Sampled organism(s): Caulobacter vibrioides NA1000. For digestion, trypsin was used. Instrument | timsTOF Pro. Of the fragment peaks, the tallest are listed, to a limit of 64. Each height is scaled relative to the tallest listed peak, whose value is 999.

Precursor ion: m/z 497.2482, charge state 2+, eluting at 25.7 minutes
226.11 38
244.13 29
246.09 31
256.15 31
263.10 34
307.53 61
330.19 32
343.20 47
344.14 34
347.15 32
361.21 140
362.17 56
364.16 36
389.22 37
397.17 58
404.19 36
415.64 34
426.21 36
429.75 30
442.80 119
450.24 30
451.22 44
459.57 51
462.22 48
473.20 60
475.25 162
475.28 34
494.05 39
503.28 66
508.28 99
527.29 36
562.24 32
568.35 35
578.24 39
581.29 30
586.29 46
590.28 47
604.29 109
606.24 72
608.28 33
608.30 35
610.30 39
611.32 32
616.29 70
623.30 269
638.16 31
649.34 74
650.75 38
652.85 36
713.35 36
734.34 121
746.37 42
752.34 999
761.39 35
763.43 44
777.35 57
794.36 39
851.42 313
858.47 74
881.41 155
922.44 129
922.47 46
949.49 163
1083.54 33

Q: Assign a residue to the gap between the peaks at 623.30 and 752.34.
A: The step is 129.04; glutamate (E) has residue mass 129.04 and matches it.

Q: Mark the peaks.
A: 244.13 y2-18; 263.10 internal-DF; 343.20 y3-18; 344.14 internal-VED; 361.21 y3; 362.17 internal-DFV; 426.21 y7^2+; 508.28 y4; 623.30 y5; 734.34 y6-18; 752.34 y6; 851.42 y7; 922.44 y8

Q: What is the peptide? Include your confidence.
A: AAVEDFVDK
Probability correct: 0.99